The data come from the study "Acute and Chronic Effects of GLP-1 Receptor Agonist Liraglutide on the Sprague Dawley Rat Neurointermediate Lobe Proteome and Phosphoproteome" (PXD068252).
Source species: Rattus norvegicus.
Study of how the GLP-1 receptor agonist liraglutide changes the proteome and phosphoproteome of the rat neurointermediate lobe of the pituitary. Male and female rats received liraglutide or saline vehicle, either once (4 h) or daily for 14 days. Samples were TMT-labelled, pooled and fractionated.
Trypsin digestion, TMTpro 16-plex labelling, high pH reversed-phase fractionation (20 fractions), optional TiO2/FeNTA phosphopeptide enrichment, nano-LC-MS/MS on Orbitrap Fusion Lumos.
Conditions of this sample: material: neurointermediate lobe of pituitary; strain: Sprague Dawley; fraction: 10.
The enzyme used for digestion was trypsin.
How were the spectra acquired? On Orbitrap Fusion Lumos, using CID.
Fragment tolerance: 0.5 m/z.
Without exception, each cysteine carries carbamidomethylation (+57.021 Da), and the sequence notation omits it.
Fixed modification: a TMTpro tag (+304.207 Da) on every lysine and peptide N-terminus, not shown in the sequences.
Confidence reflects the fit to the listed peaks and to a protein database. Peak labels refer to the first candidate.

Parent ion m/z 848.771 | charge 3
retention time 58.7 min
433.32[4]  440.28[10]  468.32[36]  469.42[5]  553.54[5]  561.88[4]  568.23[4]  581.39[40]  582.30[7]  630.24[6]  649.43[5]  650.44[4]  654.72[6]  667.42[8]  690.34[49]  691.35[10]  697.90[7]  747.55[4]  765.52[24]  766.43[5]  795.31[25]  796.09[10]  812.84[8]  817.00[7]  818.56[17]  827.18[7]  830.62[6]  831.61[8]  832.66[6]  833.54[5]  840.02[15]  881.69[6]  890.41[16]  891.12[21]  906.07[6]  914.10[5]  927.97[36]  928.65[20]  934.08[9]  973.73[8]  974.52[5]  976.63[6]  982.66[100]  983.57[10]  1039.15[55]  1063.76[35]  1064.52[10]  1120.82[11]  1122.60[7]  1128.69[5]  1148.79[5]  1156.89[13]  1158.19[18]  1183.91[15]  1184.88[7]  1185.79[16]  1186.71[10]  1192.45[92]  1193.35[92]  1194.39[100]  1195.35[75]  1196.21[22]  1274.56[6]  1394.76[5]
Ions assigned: 433.32 (y(5)), 690.34 (y(7) +PC), 1122.60 (y(8) +K), 654.72 (y(10)^2+ +GQ), 1394.76 (y(11) +S), 697.90 (y(11)^2+), 890.41 (y(14)^2+ +PCQ), 934.08 (y(15)^2+ +S), 982.66 (y(16)^2+ +P), 1039.15 (y(17)^2+ +L), 468.32 (b(1) +Y), 581.39 (b(2) +L), 765.52 (b(4) +PS), 927.97 (b(11)^2+), 976.63 (b(12)^2+ +P), 1128.69 (b(15)^2+ +CGS), 1156.89 (b(16)^2+ +G), 1185.79 (b(17)^2+ +G), 747.55 (b(4)-H2O), 440.28 (a(1)), 553.54 (a(2)), 469.42 (b(1) M+1), 582.30 (b(2) M+1), 691.35 (y(7) M+1), 766.43 (b(4) M+1)
Peptide matches:
1. YLPSPCQSGQKPCGSGGR (0.99)
Formula: C95[13C]14H176N28[15N]4O33S2 | Monoisotopic mass: 2543.2870 Da | Intensity explained: 40% | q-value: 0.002 | Cleavage: one end was not made by the enzyme | Order not fixed by the main ion series: P5-Q7, G9-Q10, G14-S15